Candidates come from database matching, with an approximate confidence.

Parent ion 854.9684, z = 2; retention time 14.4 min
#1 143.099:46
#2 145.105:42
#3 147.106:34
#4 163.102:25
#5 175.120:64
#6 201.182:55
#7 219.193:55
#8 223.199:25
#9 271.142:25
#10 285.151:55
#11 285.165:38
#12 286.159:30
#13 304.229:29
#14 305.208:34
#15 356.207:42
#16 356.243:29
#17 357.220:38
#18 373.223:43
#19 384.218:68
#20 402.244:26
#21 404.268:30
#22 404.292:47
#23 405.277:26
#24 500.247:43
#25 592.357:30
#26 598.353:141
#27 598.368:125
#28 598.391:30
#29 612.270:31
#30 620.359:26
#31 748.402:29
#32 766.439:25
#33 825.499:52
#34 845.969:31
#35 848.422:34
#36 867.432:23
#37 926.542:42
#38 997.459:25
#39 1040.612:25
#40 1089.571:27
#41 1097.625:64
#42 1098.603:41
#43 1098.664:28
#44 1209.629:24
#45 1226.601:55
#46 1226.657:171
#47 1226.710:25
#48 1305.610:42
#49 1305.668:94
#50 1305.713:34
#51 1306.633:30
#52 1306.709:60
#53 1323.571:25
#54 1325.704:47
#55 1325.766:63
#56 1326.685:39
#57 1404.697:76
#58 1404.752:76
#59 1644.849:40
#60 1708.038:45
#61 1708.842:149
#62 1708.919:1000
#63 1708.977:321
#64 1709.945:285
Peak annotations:
ion	m/z
y(11)	1226.657
y(5)	598.368
b(4)	384.218
y(10)	1097.625
y(1)	175.120
b(3)	285.151
y(7)	825.499
y(12)	1325.704
y(8)	926.542
y(2)-H2O	285.165
precursor-H2O++	845.969
y(3)	402.244
y(11)-NH3	1209.629
b(9)-NH3	867.432
Sequences that fit:
* LGNVVEGNTQVPVVQR (confidence 99%)
PTMs: none | Elemental formula: C73H125N23O24 | Cleavages seen: 9 of 15 | Precursor neutral mass: 1707.922 Da

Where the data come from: The biological source of the sample is Arachis hypogaea. Sample details: run type: fraction series; material: shell; extract: high-pH reversed-phase peptide fraction; itraq channels: mixed treatment conditions. The enzyme used for digestion was trypsin. Instrument | TripleTOF 5600.